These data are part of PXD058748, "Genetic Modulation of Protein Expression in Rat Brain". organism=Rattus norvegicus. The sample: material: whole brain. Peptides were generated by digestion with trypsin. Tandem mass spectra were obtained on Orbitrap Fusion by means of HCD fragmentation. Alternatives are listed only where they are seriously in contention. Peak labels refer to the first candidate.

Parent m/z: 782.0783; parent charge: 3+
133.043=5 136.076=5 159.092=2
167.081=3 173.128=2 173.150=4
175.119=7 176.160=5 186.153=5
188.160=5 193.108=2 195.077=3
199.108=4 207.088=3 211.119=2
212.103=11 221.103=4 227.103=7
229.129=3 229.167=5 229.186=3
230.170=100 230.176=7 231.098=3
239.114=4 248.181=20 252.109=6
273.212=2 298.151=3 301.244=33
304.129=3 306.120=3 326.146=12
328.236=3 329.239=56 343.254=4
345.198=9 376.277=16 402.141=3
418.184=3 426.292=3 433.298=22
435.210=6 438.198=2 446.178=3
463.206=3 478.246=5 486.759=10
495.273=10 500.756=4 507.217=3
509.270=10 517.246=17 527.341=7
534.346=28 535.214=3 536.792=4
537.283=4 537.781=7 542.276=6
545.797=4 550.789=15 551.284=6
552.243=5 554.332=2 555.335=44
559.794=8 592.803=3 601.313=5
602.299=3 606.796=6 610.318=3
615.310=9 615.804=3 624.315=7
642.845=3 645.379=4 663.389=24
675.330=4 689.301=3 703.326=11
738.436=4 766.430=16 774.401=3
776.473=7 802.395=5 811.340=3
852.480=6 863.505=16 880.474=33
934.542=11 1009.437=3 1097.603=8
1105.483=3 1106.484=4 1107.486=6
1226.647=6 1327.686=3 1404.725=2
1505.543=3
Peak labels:
ion	m/z
y(1) +K[TMT6plex]	376.277
y(2) +G	433.298
y(3) +T	534.346
y(4) +E	663.389
y(5) +I	776.473
y(6) +S	863.505
y(7) +A	934.542
y(8) +Y	1097.603
y(9) +E	1226.647
y(10) +T	1327.686
b(1) +[TMT6plex]-V	329.239
b(2) +P	426.292
b(3) +E	555.335
b(5) +PN	766.430
b(6) +N	880.474
b(7)(2+) +H	509.270
b(8)(2+) +T	559.794
b(9)(2+) +E	624.315
y(4)-18	645.379
b(7)-17(2+)	500.756
b(8)-18(2+)	550.789
b(8)-17(2+)	551.284
b(9)-18(2+)	615.310
b(9)-17(2+)	615.804
a(1)	301.244
a(3)	527.341
a(5)	738.436
a(6)	852.480
int PE-28	199.108
int HT-28	211.119
int PN	212.103
int HT-18	221.103
int PE	227.103
int TE	231.098
int HT	239.114
int NH	252.109
int PNN	326.146
int PEPN	438.198
int PNNH	463.206
int PEPNN	552.243
int PEPNNH	689.301
Y immonium	136.076
whole tag	230.170
What it could be:
1) [TMT6plex]-VPEPNNHTEYASIETGK[TMT6plex], secure, 99%
Mods: a TMT 6/10/11-plex tag on the N-terminus and a TMT 6/10/11-plex tag on K17
Mass error: +0.8 ppm
Backbone bonds with an ion: 15 of 16
Stretches of unproven order: P4-N5